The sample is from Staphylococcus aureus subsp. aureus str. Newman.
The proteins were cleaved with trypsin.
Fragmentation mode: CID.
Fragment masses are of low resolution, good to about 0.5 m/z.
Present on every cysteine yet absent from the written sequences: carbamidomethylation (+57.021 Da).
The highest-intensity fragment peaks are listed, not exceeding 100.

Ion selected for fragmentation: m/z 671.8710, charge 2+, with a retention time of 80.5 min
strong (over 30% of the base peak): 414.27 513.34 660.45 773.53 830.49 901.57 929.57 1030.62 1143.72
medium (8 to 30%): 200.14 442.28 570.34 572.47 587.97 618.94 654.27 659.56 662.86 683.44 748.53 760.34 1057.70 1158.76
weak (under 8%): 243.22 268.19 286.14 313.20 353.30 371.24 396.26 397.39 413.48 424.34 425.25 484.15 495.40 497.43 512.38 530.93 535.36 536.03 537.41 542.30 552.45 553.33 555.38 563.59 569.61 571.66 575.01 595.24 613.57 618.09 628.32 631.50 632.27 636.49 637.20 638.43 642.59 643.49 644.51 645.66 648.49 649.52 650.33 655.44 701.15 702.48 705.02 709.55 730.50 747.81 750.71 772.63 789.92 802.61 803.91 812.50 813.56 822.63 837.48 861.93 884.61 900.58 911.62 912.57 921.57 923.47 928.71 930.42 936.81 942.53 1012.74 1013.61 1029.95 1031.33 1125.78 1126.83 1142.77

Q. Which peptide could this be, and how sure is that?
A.
* AQIEQIFVQTR(+10.01) [99%]

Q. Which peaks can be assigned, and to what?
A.
200.14,b2
268.19,y2-18
286.14,y2
313.20,b3
396.26,y3-18
397.39,y3-18+i
414.27,y3
424.34,b4-18
425.25,b4-17
442.28,b4
495.40,y4-18
513.34,y4
542.30,a5
553.33,b5-17
570.34,b5
572.47,y9^2
660.45,y5
662.86,precursor-18^2
683.44,b6
773.53,y6
812.50,b7-18
830.49,b7
901.57,y7
911.62,b8-18
912.57,b8-17
929.57,b8
930.42,b8+i
1030.62,y8
1057.70,b9
1125.78,y9-18
1143.72,y9
1158.76,b10

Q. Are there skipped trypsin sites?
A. No missed sites.

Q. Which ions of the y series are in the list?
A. y2, y3, y4, y5, y6, y7, y8 and y9.

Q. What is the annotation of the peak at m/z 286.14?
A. The ion y2 accounts for m/z 286.14: the last 2 residues (TR), charge 1+.

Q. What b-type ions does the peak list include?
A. b2, b3, b4, b5, b6, b7, b8, b9 and b10.